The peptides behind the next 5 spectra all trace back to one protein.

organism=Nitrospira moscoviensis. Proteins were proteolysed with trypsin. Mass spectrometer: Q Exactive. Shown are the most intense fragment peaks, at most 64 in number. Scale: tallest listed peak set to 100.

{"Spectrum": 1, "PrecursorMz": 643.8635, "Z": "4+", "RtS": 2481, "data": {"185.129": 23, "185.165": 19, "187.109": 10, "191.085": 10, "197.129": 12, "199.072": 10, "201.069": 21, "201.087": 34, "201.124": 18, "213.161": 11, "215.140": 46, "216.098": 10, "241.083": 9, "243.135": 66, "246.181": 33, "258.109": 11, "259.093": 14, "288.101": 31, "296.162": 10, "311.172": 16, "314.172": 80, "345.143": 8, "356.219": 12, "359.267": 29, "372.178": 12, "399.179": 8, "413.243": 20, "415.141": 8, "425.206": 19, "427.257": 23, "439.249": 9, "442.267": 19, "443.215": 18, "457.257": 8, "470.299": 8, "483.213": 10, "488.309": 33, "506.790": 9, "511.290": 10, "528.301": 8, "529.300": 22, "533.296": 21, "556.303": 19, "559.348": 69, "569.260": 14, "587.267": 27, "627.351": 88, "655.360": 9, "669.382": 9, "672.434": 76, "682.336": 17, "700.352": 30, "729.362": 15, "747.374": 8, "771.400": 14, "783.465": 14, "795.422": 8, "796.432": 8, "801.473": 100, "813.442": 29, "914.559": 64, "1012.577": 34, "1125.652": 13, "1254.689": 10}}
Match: LSQEELIKAIESMSVLELAELVK (confidence 0.99)
Explained peaks:
  801.473 y7
  314.172 int AIE
  672.434 y6
  559.348 y5
  243.135 int EL
  914.559 y8
  215.140 int EL-28
  1012.577 b9
  201.087 int AE
  246.181 y2
  488.309 y4
  700.352 b6
  359.267 y3
  813.442 b7
  587.267 b5
  427.257 int LELA
  185.129 int AI
  413.243 int AELV
  442.267 int KAIE
  185.165 int VL-28
  201.124 b2
  443.215 int ELAE
  682.336 b6-18
  311.172 b3-18
  783.465 y7-18
  569.260 b5-18
  259.093 int EE
  771.400 b14-18^2+
  1125.652 b10
  372.178 int EEL
  356.219 int ELI
  213.161 int VL
  258.109 int QE
  296.162 int AIE-18
  187.109 int SV
  216.098 int SQ
  1254.689 b11
  241.083 int EE-18
  506.790 b9^2+
  345.143 int SQE
  470.299 y4-18
  795.422 b7-18

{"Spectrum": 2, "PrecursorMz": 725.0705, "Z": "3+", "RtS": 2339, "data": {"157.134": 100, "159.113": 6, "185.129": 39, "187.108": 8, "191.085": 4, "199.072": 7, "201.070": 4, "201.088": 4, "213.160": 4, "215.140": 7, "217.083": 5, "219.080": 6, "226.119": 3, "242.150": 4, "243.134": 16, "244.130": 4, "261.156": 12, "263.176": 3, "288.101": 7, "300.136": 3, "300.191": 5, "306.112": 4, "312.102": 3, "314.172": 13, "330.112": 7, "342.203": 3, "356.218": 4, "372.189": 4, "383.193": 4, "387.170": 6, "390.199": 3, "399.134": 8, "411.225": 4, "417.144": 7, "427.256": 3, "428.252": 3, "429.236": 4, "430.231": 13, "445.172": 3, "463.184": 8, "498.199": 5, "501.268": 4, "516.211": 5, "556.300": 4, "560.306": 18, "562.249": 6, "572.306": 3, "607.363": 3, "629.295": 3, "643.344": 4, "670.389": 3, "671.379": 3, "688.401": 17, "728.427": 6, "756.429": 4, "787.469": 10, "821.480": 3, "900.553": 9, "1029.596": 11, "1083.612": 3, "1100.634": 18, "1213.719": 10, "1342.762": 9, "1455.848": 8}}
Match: AIESMSVLELAELVKGLENK (confidence 0.90)
Explained peaks:
  157.134 a2
  185.129 b2
  1100.634 y10
  560.306 y5
  688.401 y6
  243.134 int IE
  314.172 b3
  261.156 y2
  1029.596 y9
  787.469 y7
  1213.719 y11
  1342.762 y12
  900.553 y8
  1455.848 y13
  187.108 int SV
  215.140 int IE-28
  288.101 int SMS-18
  199.072 int ES-18
  159.113 int SV-28
  728.427 y13^2+
  219.080 int SM
  300.191 int SVL
  217.083 int ES
  372.189 y3-18
  201.070 int SM-18
  244.130 y2-17
  383.193 b4-18
  429.236 int SVLE
  201.088 int AE
  191.085 int SM-28
  306.112 int SMS
  213.160 int VL
  356.218 int LEL
  671.379 y6-17
  342.203 int VLE
  390.199 y3
  670.389 y6-18
  1083.612 y10-17
  607.363 y11^2+
  428.252 int KGLE
  427.256 int LELA
  821.480 y15^2+

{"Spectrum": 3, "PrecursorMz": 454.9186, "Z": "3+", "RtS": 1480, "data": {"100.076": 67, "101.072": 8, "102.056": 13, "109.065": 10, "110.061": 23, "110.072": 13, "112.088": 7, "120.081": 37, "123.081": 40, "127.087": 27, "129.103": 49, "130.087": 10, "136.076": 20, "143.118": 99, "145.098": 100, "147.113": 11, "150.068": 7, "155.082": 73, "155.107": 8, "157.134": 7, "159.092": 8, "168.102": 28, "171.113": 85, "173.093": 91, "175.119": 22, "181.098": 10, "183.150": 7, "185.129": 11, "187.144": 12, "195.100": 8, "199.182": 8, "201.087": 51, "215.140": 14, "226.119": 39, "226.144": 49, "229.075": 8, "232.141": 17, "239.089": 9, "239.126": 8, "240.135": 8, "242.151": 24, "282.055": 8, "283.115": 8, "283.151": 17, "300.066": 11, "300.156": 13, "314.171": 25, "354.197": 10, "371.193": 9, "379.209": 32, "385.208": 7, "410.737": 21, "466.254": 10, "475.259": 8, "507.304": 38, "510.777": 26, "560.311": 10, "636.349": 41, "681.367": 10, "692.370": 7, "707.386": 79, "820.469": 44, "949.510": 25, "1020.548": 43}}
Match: ATAVAELAEKFGR (confidence 0.99)
Explained peaks:
  145.098 a2
  143.118 int AV-28
  173.093 b2
  171.113 int AV
  707.386 y6
  155.082 b2-18
  201.087 int AE
  820.469 y7
  1020.548 y9
  636.349 y5
  226.119 b3-18
  507.304 y4
  120.081 imm F
  379.209 y3
  510.777 y9^2+
  949.510 y8
  314.171 int AEL
  242.151 int AVA
  175.119 y1
  410.737 y7^2+
  232.141 y2
  300.156 int VAE
  102.056 imm E
  185.129 int LA
  560.311 y10^2+
  354.197 y6^2+
  466.254 y8-18^2+
  371.193 int AVAE
  475.259 y8^2+
  385.208 int AELA
  112.088 imm R-17
  157.134 int LA-28

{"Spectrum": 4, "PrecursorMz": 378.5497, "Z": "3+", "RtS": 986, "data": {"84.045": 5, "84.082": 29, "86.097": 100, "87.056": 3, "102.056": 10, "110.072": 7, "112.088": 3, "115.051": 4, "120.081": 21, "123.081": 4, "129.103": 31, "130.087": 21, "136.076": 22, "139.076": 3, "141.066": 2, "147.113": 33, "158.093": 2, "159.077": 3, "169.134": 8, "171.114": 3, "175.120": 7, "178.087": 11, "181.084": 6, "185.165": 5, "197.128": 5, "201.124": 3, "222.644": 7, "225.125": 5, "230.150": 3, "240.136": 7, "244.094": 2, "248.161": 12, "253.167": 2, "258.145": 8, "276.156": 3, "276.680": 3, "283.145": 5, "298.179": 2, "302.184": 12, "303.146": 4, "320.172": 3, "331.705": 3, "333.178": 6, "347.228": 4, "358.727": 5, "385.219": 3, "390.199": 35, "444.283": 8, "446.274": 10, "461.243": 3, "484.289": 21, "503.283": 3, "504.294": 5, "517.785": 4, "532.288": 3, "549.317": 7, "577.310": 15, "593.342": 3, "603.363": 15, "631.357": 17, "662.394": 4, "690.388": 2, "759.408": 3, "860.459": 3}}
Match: VLRDFIGGEK (confidence 0.99)
Explained peaks:
  86.097 imm L/I
  390.199 y4
  147.113 y1
  129.103 y1-18
  84.082 imm K-17
  130.087 y1-17
  484.289 b4
  120.081 imm F
  631.357 b5
  603.363 a5
  102.056 imm E
  258.145 y2-18
  333.178 y3
  185.165 a2
  84.045 imm E-18
  115.051 int GG
  517.785 y9^2+
  385.219 int LRD
  503.283 y5
  276.156 y2
  112.088 imm R-17
  461.243 y8^2+
  87.056 int GG-28
  171.114 int IG
  532.288 int LRDF
  244.094 int GGE

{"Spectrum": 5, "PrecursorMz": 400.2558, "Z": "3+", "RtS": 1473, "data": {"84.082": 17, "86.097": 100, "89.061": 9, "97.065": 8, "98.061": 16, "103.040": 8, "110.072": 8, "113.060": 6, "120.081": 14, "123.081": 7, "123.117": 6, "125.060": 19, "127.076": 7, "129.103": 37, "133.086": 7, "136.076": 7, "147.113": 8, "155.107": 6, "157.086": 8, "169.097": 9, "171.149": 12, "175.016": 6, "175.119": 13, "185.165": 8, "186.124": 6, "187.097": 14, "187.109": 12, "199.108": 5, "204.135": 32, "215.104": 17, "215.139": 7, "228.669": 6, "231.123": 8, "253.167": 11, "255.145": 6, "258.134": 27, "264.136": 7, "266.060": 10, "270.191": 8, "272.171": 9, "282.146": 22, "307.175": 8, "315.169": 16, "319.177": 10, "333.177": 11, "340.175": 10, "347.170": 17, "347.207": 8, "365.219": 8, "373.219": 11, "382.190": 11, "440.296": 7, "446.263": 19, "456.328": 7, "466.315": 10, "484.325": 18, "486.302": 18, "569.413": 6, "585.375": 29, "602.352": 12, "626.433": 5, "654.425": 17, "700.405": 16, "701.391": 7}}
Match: IRITIGVLEGK (confidence 0.99)
Explained peaks:
  86.097 imm L/I
  129.103 y1-18
  204.135 y2
  446.263 y4
  484.325 b4
  654.425 b6
  84.082 imm K-17
  315.169 y3-18
  602.352 y6
  187.109 y2-17
  253.167 b2-17
  333.177 y3
  466.315 b4-18
  270.191 b2
  147.113 y1
  456.328 a4
  186.124 y2-18
  626.433 a6

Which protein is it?
Multifunctional fusion protein (rplJL, A0A0K2G9H7).

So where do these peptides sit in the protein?
ATAVAELAEKFGR (7-19), VLRDFIGGEK (93-102), IRITIGVLEGK (107-117), LSQEELIKAIESMSVLELAELVK (186-208), AIESMSVLELAELVKGLENK (194-213).

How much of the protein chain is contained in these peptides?
62 of 312 residues (20%).